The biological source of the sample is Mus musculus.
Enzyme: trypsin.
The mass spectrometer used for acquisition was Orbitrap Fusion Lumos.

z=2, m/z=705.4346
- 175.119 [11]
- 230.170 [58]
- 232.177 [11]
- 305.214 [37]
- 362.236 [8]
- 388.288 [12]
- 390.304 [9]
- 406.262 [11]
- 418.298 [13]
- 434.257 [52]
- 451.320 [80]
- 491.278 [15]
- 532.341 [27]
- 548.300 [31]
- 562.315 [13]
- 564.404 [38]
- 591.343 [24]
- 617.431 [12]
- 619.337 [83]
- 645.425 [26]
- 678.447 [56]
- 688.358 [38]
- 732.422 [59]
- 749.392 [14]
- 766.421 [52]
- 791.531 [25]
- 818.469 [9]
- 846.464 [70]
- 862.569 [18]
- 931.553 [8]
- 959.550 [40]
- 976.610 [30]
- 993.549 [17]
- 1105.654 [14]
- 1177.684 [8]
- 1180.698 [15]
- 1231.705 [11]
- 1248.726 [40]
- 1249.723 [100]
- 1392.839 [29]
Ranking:
#1 (tmtpro)-ENALNLK(tmtpro) (prob. 99%)
PTMs: a TMTpro tag on the N-terminus and a TMTpro tag on K7 | Formula: C50[13C]14H110N12[15N]4O18 | Mass error: +0.8 ppm | Explained intensity: 55% | Backbone bonds with an ion: 6 of 6 | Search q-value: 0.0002 | Organism: Mus musculus | Observed mass: 1408.855 Da
Assignments: cleaved tag = 305.214, a1 = 406.262, b1 = 434.257, y1 = 451.320, b2 = 548.300, y2 = 564.404, a3 = 591.343, b3 = 619.337, y3 = 678.447, b4 = 732.422, y4 = 791.531, a5 = 818.469, b5 = 846.464, y5 = 862.569, a6 = 931.553, b6 = 959.550, y6 = 976.610